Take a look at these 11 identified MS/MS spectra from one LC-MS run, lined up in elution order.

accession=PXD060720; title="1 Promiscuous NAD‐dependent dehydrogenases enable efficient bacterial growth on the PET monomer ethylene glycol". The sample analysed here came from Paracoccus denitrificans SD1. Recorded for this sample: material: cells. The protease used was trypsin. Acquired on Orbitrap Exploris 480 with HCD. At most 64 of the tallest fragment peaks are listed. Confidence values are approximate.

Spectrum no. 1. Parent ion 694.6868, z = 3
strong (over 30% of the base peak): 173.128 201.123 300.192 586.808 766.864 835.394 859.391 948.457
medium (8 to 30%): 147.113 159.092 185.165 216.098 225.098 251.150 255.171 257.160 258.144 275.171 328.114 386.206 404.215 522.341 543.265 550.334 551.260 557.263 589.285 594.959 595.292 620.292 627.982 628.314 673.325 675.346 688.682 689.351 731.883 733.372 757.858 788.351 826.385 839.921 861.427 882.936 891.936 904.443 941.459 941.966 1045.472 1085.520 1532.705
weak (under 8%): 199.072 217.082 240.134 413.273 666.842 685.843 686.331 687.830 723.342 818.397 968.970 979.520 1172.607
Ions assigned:
y1	147.113
a2	173.128
internal-TD-18	199.072
b2	201.123
internal-SQ	216.098
internal-TD	217.082
internal-HS	225.098
internal-IH	251.150
y2-18	257.160
y2-17	258.144
y2	275.171
b3	300.192
y3-18	386.206
y3	404.215
b4	413.273
a5	522.341
y9^2	543.265
b5	550.334
y16^3	594.959
y16^3 13C	595.292
y5	620.292
y17^3	627.982
y17^3 13C	628.314
b13^2	675.346
y12^2	687.830
parent-18^3	688.682
y13^2	723.342
b14^2	731.883
y6	733.372
y14-18^2	757.858
y14^2	766.864
y15-18^2	826.385
y15^2	835.394
b16^2	839.921
y7	861.427
y16-18^2	882.936
y16^2	891.936
b17^2	904.443
y17^2	941.459
y17^2 13C	941.966
y8	948.457
b10-18	979.520
y9	1085.520
y14	1532.705
Ranked matches:
1) SLVIHSASTTHSQLTDEQK (almost certain)
Mass error: -0.2 ppm | Source protein: O-acetylhomoserine sulfhydrolase (Pden_1933, A1B3D2)

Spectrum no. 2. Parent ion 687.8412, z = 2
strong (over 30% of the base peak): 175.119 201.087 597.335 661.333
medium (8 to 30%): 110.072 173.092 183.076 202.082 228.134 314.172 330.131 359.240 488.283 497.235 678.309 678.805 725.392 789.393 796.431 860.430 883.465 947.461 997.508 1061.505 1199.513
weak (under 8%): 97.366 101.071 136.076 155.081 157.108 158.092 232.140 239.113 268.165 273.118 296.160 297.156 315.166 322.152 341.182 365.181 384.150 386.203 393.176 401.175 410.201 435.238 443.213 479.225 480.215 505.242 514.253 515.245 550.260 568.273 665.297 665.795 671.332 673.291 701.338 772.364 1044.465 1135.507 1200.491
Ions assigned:
imm Q	101.071
y1-18	157.108
y1-17	158.092
a2	173.092
y1	175.119
b2-18	183.076
b2	201.087
internal-NS	202.082
internal-LN	228.134
internal-NSA	273.118
b3-18	296.160
internal-AQP	297.156
b3	314.172
internal-LNS	315.166
y2	322.152
internal-ALNS	386.203
internal-NSAQ	401.175
b4-18	410.201
y3	435.238
b5-18	497.235
b5	515.245
b6-18	568.273
y5-64	597.335
y5	661.333
y6-64	725.392
y6-17	772.364
y6	789.393
y7-64	796.431
y7	860.430
y8-64	883.465
y8	947.461
y9-64	997.508
y9	1061.505
Ranked matches:
1) EALNSAQPELM(ox)R (highly likely)
Mass error: +5.0 ppm | Source protein: Small ribosomal subunit protein bS20 (rpsT, A1BAN4)

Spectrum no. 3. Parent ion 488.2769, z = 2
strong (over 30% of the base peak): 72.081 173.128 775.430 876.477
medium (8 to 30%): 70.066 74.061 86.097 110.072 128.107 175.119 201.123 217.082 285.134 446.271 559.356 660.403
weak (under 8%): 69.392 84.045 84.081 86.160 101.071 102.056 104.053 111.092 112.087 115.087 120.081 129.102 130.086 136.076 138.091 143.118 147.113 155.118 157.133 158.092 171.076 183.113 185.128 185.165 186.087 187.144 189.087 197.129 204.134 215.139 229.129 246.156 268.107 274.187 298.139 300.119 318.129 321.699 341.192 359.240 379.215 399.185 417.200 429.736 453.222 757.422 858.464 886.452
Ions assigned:
imm V	72.081
imm T	74.061
imm L/I	86.097
imm R-17	112.087
internal-LA-28	157.133
y1-17	158.092
a2	173.128
y1	175.119
b2-18	183.113
internal-LA	185.128
internal-TL-28	187.144
internal-TD-28	189.087
internal-TL-18	197.129
b2	201.123
internal-TL	215.139
internal-TD	217.082
y2-17	229.129
y2	246.156
b3-18	298.139
internal-TDT-18	300.119
internal-TDT	318.129
y6-18^2	321.699
y3	359.240
y7-18^2	379.215
b4-18	399.185
b4	417.200
y8-18^2	429.736
y4	446.271
y5	559.356
y6	660.403
y7-18	757.422
y7	775.430
y8-18	858.464
y8	876.477
Ranked matches:
1) VTDTLSLAR (almost certain)
Mass error: -0.4 ppm | Source protein: YlxR domain-containing protein (Pden_2593, A1B586)

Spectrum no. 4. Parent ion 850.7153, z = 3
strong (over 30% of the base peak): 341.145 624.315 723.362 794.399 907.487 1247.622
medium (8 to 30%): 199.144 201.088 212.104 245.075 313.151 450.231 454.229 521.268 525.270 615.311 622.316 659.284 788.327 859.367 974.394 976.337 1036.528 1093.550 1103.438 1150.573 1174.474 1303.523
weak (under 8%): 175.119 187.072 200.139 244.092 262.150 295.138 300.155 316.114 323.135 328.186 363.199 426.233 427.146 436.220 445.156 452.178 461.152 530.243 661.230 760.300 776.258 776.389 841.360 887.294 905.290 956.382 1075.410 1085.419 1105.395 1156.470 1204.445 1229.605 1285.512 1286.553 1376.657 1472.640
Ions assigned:
y1	175.119
internal-AD	187.072
b2	199.144
internal-EA	201.088
internal-PGG	212.104
internal-GGE	244.092
internal-DE	245.075
y2	262.150
internal-GEL	300.155
internal-EAD	316.114
b3	328.186
internal-EPGG	341.145
y3	363.199
internal-DEEA	445.156
y4	450.231
internal-PGGEL	454.229
internal-ESDE	461.152
y5	521.268
internal-PGGELA	525.270
b5	530.243
y13-18^2	615.311
y6	622.316
y13^2	624.315
b6	659.284
y7	723.362
y8-18	776.389
b7	788.327
y8	794.399
b8-18	841.360
b8	859.367
y9	907.487
b9-18	956.382
b9	974.394
y10	1036.528
b10-18	1085.419
y11	1093.550
b10	1103.438
y12	1150.573
b11-18	1156.470
b11	1174.474
y13-18	1229.605
y13	1247.622
b12-18	1285.512
b12	1303.523
y14	1376.657
Ranked matches:
1) VVESDEEADEAEPGGELATTASTSR (almost certain)
Mass error: -0.5 ppm | Source protein: RNA polymerase sigma factor RpoD (rpoD, A1B9E4)

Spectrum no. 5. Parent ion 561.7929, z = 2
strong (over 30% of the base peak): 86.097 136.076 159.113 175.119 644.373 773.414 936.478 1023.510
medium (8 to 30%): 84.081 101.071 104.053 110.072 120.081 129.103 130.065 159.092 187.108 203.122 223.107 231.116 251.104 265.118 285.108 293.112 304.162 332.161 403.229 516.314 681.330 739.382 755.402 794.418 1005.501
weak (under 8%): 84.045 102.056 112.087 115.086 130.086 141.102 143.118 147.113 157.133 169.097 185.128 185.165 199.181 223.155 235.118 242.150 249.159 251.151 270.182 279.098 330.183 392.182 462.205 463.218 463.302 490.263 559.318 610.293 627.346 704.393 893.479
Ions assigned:
imm E-18	84.045
imm L/I	86.097
imm Q	101.071
imm E	102.056
imm R-17	112.087
imm Y	136.076
a2	159.113
b2-18	169.097
y1	175.119
b2	187.108
internal-SY-28	223.107
internal-QL	242.150
internal-SY	251.104
internal-YE-28	265.118
internal-YE	293.112
y2	304.162
b3-18	332.161
y3	403.229
y4	516.314
y5-17	627.346
y5	644.373
y6-18	755.402
y6	773.414
y7	936.478
y8-18	1005.501
y8	1023.510
Ranked matches:
1) VSYEQLVER (almost certain)
Mass error: -0.4 ppm | Source protein: 5'-deoxynucleotidase (Pden_2960, A1B6A0)
Probable co-eluting peptide: MVVLATGGYGR (2+), giving b2 231.116, b3 330.183, y6 610.293, y7 681.330, y8 794.418, y9 893.479

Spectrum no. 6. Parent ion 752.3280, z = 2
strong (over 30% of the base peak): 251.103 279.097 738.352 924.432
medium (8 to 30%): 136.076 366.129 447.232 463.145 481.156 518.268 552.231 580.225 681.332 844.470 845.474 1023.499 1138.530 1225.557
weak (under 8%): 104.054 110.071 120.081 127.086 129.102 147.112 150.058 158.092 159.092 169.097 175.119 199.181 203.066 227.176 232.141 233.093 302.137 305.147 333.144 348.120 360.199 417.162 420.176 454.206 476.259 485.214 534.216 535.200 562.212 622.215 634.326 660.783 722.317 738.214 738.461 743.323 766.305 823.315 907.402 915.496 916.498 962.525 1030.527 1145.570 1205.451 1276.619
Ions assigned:
imm Y	136.076
y1-17	158.092
imm W	159.092
y1	175.119
internal-SD	203.066
y2	232.141
a2	251.103
b2	279.097
internal-SDV	302.137
b3-18	348.120
y3	360.199
b3	366.129
y4	447.232
y8-17^2	454.206
b4-18	463.145
b4	481.156
y5	518.268
a5	552.231
b5-18	562.212
b5	580.225
y6	681.332
y7	738.352
parent-18^2	743.323
b6	766.305
y8-17	907.402
y8	924.432
y9	1023.499
y10	1138.530
y11	1225.557
Ranked matches:
1) DYSDVWGYASQGR (almost certain)
Mass error: -0.8 ppm | Source protein: TonB-dependent receptor (Pden_1368, A1B1S5)

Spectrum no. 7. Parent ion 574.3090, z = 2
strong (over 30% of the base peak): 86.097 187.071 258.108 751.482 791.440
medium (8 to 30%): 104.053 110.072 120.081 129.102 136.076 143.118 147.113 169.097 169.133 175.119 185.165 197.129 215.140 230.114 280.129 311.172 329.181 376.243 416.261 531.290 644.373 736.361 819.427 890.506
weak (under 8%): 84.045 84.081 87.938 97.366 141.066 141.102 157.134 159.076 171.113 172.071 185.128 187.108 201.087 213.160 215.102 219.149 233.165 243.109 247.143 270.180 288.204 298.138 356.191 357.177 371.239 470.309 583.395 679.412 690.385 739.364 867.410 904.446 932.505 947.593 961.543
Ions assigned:
imm Q-17	84.045
imm L/I	86.097
imm F	120.081
internal-AV-28	143.118
a2	159.076
internal-AV	171.113
y1	175.119
b2	187.071
internal-VF-28	219.149
a3	230.114
internal-VF	247.143
b3	258.108
y2	288.204
a4	329.181
b4	357.177
y3	416.261
y4	531.290
y5	644.373
y6	791.440
y7	890.506
y8	961.543
Ranked matches:
1) ADAVFIDQIR (almost certain)
Mass error: +0.1 ppm | Source protein: GMP synthase [glutamine-hydrolyzing] (guaA, A1B8B9)

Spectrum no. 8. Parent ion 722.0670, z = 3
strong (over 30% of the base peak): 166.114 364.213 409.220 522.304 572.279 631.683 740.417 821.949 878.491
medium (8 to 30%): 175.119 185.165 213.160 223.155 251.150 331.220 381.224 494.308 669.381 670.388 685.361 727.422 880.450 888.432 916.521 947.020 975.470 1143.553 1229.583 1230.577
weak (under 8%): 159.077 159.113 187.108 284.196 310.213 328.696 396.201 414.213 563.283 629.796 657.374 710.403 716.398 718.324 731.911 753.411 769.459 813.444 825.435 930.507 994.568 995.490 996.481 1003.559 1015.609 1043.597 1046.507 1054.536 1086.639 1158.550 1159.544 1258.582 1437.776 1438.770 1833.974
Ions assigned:
b2	159.077
y2^2	166.114
y1	175.119
internal-VL-28	185.165
internal-VL	213.160
internal-LH-28	223.155
internal-LH	251.150
internal-PVL	310.213
y5^2	328.696
y2	331.220
y6^2	364.213
a4	381.224
b4	409.220
internal-HLY	414.213
a5	494.308
b5	522.304
y16^3	631.683
a6	657.374
y17^3	669.381
b6	685.361
parent-17^3	716.398
y6	727.422
y13-17^2	731.911
y13^2	740.417
y14^2	821.949
y15^2	878.491
y16^2	947.020
b9	994.568
y17^2	1003.559
y9-17	1054.536
b13	1437.776
b13 13C	1438.770
b17	1833.974
Ranked matches:
1) SALHLYPVLVTQDAPLDRR (almost certain)
Mass error: -0.4 ppm | Source protein: DegT/DnrJ/EryC1/StrS aminotransferase (Pden_3557, A1B7Y3)

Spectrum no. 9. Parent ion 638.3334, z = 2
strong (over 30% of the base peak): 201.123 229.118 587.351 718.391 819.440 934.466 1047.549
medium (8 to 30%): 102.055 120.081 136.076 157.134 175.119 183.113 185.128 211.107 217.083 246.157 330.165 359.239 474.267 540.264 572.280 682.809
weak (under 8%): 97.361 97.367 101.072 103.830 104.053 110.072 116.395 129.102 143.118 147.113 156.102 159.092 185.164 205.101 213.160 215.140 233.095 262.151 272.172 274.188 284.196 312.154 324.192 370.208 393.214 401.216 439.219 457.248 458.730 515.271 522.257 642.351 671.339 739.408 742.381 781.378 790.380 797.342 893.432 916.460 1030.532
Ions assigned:
a1	102.055
imm M	104.053
internal-LA-28	157.134
y1	175.119
internal-LA	185.128
internal-VL-28	185.164
a2	201.123
internal-TM-28	205.101
b2-18	211.107
internal-VL	213.160
internal-DT	217.083
b2	229.118
internal-TM	233.095
y2	246.157
internal-LDT-18	312.154
b3-18	324.192
internal-LDT	330.165
y3	359.239
y7-18^2	401.216
b4-18	439.219
y8-18^2	458.730
y4	474.267
y9-18^2	515.271
b5-18	540.264
y5	587.351
y6	718.391
y7	819.440
y8-18	916.460
y8	934.466
y9	1047.549
Ranked matches:
1) EVLDTMIDLAR (almost certain)
Mass error: -1.4 ppm | Source protein: L-glutamate ABC transporter ATP-binding protein (Pden_5082, A1BC98)

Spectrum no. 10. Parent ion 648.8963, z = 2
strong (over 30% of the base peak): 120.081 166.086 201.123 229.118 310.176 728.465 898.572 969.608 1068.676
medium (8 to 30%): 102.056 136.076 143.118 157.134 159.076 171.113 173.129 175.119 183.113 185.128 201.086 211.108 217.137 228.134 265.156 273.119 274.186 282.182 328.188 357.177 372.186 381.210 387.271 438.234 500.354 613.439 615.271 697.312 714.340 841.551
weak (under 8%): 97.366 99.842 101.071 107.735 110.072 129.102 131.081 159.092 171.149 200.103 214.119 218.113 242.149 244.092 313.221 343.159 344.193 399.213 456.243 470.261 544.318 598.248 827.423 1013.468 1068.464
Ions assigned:
a1	102.056
internal-VA-28	143.118
internal-VA	171.113
y1	175.119
a2	201.123
b2-18	211.108
internal-VAG	228.134
b2	229.118
internal-AGL	242.149
y2	274.186
b3-18	310.176
b3	328.188
internal-AGLD	357.177
b4-18	381.210
y3	387.271
b5-18	438.234
b5	456.243
y4	500.354
y5	613.439
y6	728.465
y7	841.551
y8	898.572
y9	969.608
y10	1068.676
Ranked matches:
1) EVVAGLDILIVR (almost certain)
Mass error: -2.5 ppm | Source protein: 3-isopropylmalate dehydrogenase (leuB, A1AZ60)

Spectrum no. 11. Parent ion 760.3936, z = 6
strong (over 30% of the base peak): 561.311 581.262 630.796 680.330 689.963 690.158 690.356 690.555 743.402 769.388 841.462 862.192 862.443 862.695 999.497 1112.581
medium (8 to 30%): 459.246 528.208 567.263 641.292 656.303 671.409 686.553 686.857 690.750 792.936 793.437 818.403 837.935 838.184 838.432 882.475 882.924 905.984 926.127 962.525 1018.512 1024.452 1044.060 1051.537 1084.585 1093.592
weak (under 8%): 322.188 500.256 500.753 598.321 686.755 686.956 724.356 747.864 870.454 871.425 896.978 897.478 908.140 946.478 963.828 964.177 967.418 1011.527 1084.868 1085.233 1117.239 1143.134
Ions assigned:
y2	322.188
y3	459.246
b8^2	500.256
b8^2 13C	500.753
internal-PDWE	528.208
y14^3	561.311
internal-PDWEI	641.292
y11^2	686.857
y12^2	743.402
y13^2	792.936
y13^2 13C	793.437
y14^2	841.462
b7	870.454
y15-18^2	896.978
y15-17^2	897.478
y15^2	905.984
y23^3	908.140
y24^3	946.478
y16^2	962.525
b8	999.497
y26^3	1018.512
y17^2	1044.060
y27^3	1051.537
y18-18^2	1084.585
y18^2	1093.592
b9	1112.581
y19^2	1143.134
Ranked matches:
1) MVIKPDWEIPPVVSEDGQDHVVYIEPVIERPFGDLVHFR (almost certain)
Mass error: -0.5 ppm | Source protein: Polyhydroxyalkanoate depolymerase, intracellular (Pden_0957, A1B0M4)